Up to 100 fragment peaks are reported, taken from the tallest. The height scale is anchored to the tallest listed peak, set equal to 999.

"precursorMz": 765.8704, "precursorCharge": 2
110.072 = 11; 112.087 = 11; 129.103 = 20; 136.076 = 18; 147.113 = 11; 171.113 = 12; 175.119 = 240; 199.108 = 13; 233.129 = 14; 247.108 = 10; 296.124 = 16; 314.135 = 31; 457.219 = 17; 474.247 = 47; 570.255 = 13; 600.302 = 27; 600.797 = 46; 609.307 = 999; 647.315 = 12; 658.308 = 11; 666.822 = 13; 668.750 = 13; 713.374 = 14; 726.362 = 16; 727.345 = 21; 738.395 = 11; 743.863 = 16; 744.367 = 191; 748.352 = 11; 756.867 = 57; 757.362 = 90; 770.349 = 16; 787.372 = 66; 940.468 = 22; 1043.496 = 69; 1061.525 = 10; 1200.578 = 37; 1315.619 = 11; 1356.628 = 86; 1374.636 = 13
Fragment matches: 175.12 [y(1) +R]; 647.32 [y(5)]; 744.37 [y(6) +P]; 609.31 [y(10)++]; 666.82 [y(11)++ +D]; 199.11 [b(2) +PT]; 314.14 [b(3) +D]; 787.37 [b(7)]; 1356.63 [b(12)]; 726.36 [y(6)-H2O]; 727.35 [y(6)-NH3]; 940.47 [y(8)-NH3]; 1200.58 [y(10)-NH3]; 600.30 [y(10)-H2O++]; 600.80 [y(10)-NH3++]; 658.31 [y(11)-NH3++]; 296.12 [b(3)-H2O]; 770.35 [b(7)-NH3]; 171.11 [a(2)]; 756.87 [p-H2O++]; 757.36 [p-NH3++]; 474.25 [internal PYGR]; 570.26 [internal PPPYD]; 112.09 [immonium R-NH3]; 136.08 [immonium Y]
Ranking: {"PTDPYGRPPPYDR": 0.90}
Mods: none | Bonds covered: 5 of 12 | Protein: Cleavage and polyadenylation specificity factor subunit 6 (CPSF6, Q16630) | Species: Homo sapiens | Neutral mass: 1529.726 Da | Stretches of unproven order: P1-T2, P4-R7, P9-D12

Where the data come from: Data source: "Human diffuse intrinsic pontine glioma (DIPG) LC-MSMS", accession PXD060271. The sample was obtained from Homo sapiens. The study examines how H3.3K27M oncohistones drive CREB5/ID1 expression to sustain stem-like states in diffuse intrinsic pontine glioma (DIPG) cells, and how CREB5 works with the chromatin remodeler BRG1. This dataset is an anti-Flag immunoprecipitation mass spectrometry experiment in DIPG cells, comparing a Flag-tagged bait with an empty vector control. The digestion used trypsin. Setup: Q Exactive HF, HCD.